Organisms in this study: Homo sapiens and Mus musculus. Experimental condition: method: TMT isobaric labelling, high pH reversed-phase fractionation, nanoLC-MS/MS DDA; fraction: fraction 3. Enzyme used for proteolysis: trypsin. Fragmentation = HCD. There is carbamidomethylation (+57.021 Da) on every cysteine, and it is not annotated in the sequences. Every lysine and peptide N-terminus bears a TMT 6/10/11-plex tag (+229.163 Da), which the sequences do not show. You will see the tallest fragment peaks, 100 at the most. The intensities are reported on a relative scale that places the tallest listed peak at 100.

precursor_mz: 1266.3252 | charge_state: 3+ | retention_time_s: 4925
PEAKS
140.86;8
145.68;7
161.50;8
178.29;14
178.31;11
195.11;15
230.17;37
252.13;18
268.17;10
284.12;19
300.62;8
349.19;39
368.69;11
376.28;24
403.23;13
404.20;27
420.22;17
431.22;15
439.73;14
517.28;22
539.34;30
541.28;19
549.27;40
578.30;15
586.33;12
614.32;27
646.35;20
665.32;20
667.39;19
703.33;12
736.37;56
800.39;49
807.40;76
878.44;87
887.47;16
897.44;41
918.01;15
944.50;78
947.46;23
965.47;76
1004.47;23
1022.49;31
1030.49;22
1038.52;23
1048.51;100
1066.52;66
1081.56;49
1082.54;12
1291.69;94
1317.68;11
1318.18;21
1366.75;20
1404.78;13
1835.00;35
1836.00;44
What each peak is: y1 = 376.28, y2 = 539.34, y3 = 667.39, y6 = 944.50, y7 = 1081.56, y7++ = 541.28, y9 = 1291.69, y9++ = 646.35, y10 = 1404.78, y14 = 1835.00, y14++ = 918.01, y23++ = 1317.68, b5 = 665.32, b6 = 736.37, b7 = 807.40, b8 = 878.44, b9 = 965.47, b10 = 1066.52, b9-H2O = 947.46, b10-H2O = 1048.51, a10 = 1038.52, int PP = 195.11, int PPG = 252.13, int PLG = 268.17, int PAD = 284.12, int PPPG = 349.19, int PGPPA = 420.22, int PPGPPA = 517.28, int PPAPAD = 549.27, tag ion = 230.17, y23++ isotope = 1318.18, y14 isotope = 1836.00
Proposed sequence: SSSSSAAASTPPPGPPAPADPLGYLPLHGGYQYK
Assignment confidence: confident, 99%
Mods: only the fixed ones | Mass error: +0.6 ppm | Explained intensity: 75% | Bonds covered: 15 of 33 | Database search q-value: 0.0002 | Neutral mass: 3795.954 Da